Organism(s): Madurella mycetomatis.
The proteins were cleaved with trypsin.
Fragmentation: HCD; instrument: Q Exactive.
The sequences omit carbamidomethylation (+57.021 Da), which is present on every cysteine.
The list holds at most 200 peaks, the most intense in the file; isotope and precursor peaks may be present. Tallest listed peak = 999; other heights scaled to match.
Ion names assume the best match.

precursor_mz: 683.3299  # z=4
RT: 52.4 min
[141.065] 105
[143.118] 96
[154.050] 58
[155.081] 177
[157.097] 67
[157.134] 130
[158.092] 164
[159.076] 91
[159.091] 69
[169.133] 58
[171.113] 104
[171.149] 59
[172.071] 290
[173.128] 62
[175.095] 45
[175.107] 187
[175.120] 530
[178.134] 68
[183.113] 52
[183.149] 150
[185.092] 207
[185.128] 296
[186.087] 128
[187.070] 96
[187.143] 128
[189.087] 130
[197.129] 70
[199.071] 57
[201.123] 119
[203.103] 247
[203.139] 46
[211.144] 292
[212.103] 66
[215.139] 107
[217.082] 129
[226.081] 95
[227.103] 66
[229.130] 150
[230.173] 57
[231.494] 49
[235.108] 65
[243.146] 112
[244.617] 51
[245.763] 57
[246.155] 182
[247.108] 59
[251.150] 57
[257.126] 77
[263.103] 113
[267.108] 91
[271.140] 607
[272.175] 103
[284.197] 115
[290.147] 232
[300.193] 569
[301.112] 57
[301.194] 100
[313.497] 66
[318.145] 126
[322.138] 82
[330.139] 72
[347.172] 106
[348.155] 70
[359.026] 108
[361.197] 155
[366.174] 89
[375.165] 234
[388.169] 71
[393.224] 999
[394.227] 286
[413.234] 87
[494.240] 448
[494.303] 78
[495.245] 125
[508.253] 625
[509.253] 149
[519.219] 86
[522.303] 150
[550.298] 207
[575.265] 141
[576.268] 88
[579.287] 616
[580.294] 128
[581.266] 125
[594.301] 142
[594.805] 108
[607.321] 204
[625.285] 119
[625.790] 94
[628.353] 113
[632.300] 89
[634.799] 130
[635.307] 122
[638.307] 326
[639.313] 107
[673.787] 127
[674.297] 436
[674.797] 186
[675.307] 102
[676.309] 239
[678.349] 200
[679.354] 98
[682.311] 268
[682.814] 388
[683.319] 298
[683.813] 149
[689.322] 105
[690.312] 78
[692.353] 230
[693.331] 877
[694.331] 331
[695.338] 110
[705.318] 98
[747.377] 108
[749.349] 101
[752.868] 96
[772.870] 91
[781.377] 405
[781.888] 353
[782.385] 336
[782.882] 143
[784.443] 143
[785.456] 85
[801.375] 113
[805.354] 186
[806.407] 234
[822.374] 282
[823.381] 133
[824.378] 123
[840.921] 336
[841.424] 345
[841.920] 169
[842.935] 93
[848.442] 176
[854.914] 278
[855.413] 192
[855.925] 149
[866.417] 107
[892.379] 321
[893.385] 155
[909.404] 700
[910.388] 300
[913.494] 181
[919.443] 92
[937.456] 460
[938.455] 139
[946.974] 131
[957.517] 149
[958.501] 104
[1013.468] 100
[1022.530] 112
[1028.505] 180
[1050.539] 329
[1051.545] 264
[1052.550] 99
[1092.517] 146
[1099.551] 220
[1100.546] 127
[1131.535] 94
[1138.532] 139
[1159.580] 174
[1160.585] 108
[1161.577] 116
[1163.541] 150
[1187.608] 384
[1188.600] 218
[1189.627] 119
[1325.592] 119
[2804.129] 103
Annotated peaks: 175.12 y_1 +R | 246.16 y_2 +A | 393.22 y_3 +F | 508.25 y_4 +D | 579.29 y_5 +A | 290.15 y_5^2 | 693.33 y_6 +N | 347.17 y_6^2 | 822.37 y_7 +E | 909.40 y_8 +S | 185.13 b_2 +IA | 284.20 b_3 +V | 413.23 b_4 +E | 550.30 b_5 +H | 607.32 b_6 +G | 678.35 b_7 +A | 806.41 b_8 +Q | 937.46 b_9 +M | 1050.54 b_10 +I | 1187.61 b_11 +H | 594.30 b_11^2 | 752.87 b_14^2 +PGY | 781.38 b_15^2 +G | 854.91 b_16^2 +F | 158.09 y_1-NH3 | 229.13 y_2-NH3 | 676.31 y_6-NH3 | 805.35 y_7-NH3 | 892.38 y_8-NH3 | 919.44 b_9-H2O | 772.87 b_15-NH3^2 | 157.13 a_2 | 522.30 a_5 | 143.12 internal AV-CO | 155.08 internal PG | 159.08 internal AD-CO | 171.11 internal AV | 173.13 internal LS-CO | 183.11 internal LS-H2O | 186.09 internal NA | 187.07 internal AD | 189.09 internal SE-CO | 199.07 internal SE-H2O | 201.12 internal LS | 217.08 internal SE | 235.11 internal DF-CO | 251.15 internal IH | 257.13 internal GAQ | 263.10 internal DF | 267.11 internal EH | 301.11 internal NAD | 318.15 internal PGY | 366.17 internal VEH | 375.17 internal PGYG | 394.23 y_3+i | 509.25 y_4+i | 580.29 y_5+i | 594.81 b_11^2+i | 679.35 b_7+i | 694.33 y_6+i | 695.34 y_6+2i | 823.38 y_7+i | 824.38 y_7+2i | 855.41 b_16^2+i | 893.39 y_8-NH3+i | 938.46 b_9+i | 1051.55 b_10+i | 1052.55 b_10+2i
Peptide call: IAVEHGAQMIHPGYGFLSENADFAR (confident, 99%)
Mods: none | Formula: C122H180N34O36S | Monoisotopic mass: 2729.3020 Da | Precursor mass error: -4.2 ppm | Share of listed intensity explained: 49% | Backbone bonds with an ion: 21 of 24 | Source protein: Pyruvate carboxylase (MMYC01_202948, A0A175WCZ7) | Organism: Madurella mycetomatis